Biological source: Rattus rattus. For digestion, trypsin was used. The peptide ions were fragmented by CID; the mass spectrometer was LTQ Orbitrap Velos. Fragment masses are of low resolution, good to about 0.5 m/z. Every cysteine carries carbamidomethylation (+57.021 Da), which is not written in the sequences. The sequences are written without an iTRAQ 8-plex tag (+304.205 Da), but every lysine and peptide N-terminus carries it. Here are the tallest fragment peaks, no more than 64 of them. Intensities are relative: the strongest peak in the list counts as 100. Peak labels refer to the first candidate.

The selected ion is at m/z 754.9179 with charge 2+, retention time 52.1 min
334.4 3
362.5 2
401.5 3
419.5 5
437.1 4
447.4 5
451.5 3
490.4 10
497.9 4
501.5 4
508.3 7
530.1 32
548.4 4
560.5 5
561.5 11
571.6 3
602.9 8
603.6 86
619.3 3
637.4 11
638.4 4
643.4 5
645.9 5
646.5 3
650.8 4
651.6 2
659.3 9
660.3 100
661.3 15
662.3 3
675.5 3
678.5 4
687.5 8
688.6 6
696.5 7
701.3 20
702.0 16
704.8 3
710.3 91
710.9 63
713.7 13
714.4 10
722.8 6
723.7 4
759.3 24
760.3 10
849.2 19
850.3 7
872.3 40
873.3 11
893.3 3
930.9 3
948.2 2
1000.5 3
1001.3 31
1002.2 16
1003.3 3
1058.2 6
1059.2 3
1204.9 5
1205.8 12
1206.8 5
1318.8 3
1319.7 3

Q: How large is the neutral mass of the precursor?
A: Result 1507.821 Da; calc: (m/z − 1.00728) × 2.

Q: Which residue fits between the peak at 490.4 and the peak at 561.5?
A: The gap is 71.1, which matches alanine (A), residue mass 71.0.

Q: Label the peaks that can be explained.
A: 490.4 b3; 508.3 y5; 561.5 b4; 637.4 y6; 638.4 y6 isotope; 660.3 b5; 661.3 b5 isotope; 759.3 b6; 760.3 b6 isotope; 849.2 y8; 850.3 y8 isotope; 872.3 b7; 873.3 b7 isotope; 1001.3 b8; 1002.2 b8 isotope; 1318.8 b11; 1319.7 b11 isotope

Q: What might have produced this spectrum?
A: {"GGAAVVLEGM[+15.9949]LTA": 0.99}

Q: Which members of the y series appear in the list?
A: y5, y6 and y8.

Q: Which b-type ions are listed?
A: b3, b4, b5, b6, b7, b8 and b11.

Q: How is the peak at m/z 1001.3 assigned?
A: The ion b8 gives the peak at m/z 1001.3; it corresponds to the first 8 residues (GGAAVVLE), charge 1+.

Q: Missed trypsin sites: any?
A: No, none.